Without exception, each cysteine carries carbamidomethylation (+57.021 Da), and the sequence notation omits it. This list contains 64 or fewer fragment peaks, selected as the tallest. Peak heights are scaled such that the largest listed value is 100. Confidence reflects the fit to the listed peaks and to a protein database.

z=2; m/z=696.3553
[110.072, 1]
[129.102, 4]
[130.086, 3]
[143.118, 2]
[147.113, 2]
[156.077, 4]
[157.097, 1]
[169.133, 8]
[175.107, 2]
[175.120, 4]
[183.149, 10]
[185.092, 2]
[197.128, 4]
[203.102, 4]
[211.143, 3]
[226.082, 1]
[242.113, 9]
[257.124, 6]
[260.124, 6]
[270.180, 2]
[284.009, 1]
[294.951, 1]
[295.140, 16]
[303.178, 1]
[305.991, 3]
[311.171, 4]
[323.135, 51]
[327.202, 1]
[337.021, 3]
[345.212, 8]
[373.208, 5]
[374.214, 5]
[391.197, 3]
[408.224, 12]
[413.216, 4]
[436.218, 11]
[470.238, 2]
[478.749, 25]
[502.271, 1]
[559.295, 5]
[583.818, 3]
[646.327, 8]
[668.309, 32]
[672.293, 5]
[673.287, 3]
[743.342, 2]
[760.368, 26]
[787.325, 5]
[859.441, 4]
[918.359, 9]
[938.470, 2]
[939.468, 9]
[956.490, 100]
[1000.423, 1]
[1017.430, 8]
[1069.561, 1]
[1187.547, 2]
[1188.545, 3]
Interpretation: (pyro)-QNPLPVNSGQAQR
ID confidence: near certain
Modified residues: cyclisation to pyroglutamate on the N-terminus | Formula: C58H94N20O20 | Theoretical neutral mass: 1390.6953 Da | Precursor mass error: +0.5 ppm | Share of listed intensity explained: 69% | Bond coverage: 11 of 12 | Source protein: Aurora kinase A (AURKA, O14965) | Position in protein: 34-46 | Protein's organism: Homo sapiens | Precursor neutral mass: 1390.696 Da | Stretches of unproven order: Q1-N2
Assigned peaks:
  956.490 y9
  323.135 b3
  760.368 y7
  478.749 y9^2+
  295.140 a3
  408.224 a4
  436.218 b4
  183.149 int(PL-CO)
  939.468 y9-NH3
  646.327 y6
  169.133 int(PV-CO)
  257.124 int(GQA)
  374.214 y3
  559.295 y5
  311.171 int(PVN)
  859.441 y8
  197.128 int(PV)
  175.120 y1
  583.818 y11^2+
  211.143 int(PL)
  470.238 y9-NH3^2+
  743.342 y7-NH3
  226.082 b2
  502.271 y4
  303.178 y2

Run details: Taxonomy: Homo sapiens. Dissociation method: HCD.